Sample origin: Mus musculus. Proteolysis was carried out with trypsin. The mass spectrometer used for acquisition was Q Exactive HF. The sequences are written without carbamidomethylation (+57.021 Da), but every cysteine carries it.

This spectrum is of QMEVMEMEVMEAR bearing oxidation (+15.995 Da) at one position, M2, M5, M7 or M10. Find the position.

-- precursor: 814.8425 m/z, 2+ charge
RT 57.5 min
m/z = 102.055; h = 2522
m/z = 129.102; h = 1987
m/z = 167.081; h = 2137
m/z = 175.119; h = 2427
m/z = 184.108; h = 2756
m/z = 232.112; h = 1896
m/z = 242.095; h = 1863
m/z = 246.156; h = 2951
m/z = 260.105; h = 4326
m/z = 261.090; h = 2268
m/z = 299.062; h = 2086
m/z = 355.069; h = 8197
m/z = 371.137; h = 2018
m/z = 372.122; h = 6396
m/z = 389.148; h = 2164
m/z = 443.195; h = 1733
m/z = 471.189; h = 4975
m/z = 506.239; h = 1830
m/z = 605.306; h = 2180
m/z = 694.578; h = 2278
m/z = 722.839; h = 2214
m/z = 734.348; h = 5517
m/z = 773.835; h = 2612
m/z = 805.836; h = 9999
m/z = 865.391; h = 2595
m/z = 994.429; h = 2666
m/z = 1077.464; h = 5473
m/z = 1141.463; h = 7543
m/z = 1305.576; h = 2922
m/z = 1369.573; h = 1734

M5 accounts for y7 at 865.391 and y8 at 994.429, which M7 cannot do. M5 accounts for b2 at 260.105, b3 at 389.148 and y9 at 1141.463, which M2 cannot do. For y6 at 734.348, y7 at 865.391 and y8 at 994.429, M5 gives a match and placement on M10 gives none. Modified at M5: QMEVM[Oxidation]EMEVMEAR.

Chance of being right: 99%
Peak labels: 102.055 Imm-E; 175.119 y1; 232.112 a2; 242.095 b2-H2O; 246.156 y2; 260.105 b2; 261.090 ME internal; 371.137 b3-H2O; 372.122 b3-NH3; 389.148 b3; 471.189 b4-NH3; 506.239 y4; 605.306 y5; 734.348 y6; 805.836 precursor-H2O 2+; 865.391 y7; 994.429 y8; 1077.464 y9-CH4SO; 1141.463 y9; 1305.576 y11-CH4SO; 1369.573 y11